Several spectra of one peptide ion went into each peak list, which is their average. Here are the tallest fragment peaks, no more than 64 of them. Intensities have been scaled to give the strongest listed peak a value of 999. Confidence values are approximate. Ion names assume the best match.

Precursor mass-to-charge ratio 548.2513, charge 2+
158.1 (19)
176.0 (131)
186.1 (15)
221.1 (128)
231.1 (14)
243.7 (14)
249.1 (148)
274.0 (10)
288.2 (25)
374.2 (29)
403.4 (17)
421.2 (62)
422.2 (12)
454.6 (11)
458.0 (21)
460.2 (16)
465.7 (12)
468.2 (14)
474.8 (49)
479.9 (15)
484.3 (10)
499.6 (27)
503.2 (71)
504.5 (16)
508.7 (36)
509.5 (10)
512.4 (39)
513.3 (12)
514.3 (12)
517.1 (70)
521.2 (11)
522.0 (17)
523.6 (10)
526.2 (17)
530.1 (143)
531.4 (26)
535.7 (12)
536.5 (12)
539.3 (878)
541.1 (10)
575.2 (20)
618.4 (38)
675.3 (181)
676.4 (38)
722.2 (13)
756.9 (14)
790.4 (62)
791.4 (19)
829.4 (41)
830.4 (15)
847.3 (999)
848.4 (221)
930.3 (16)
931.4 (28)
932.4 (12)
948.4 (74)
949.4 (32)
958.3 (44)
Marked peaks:
m/z 374.2: y3 +NLK
m/z 503.2: y4 +E
m/z 618.4: y5 +D
m/z 675.3: y6 +G
m/z 790.4: y7 +D
m/z 847.3: y8 +G
m/z 948.4: y9 +T
m/z 474.8: y9++
m/z 249.1: b2 +FT
m/z 421.2: b4 +GD
m/z 949.4: b9
m/z 829.4: y8-H2O
m/z 288.2: b3-H2O
m/z 221.1: a2
m/z 539.3: parent-H2O++
m/z 422.2: b4 isotope
m/z 676.4: y6 isotope
m/z 791.4: y7 isotope
m/z 848.4: y8 isotope
Call: FTGDGDENLK
Assignment confidence: high
Molecular formula: C46H70N12O19 | Calculated mass: 1094.4880 Da | Share of listed intensity explained: 76% | Organism: Schizosaccharomyces pombe | Residues the ladder does not order: N8-L9

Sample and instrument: The biological material was derived from Schizosaccharomyces pombe. Dissociation method: CID. Fragment tolerance: 0.5 m/z.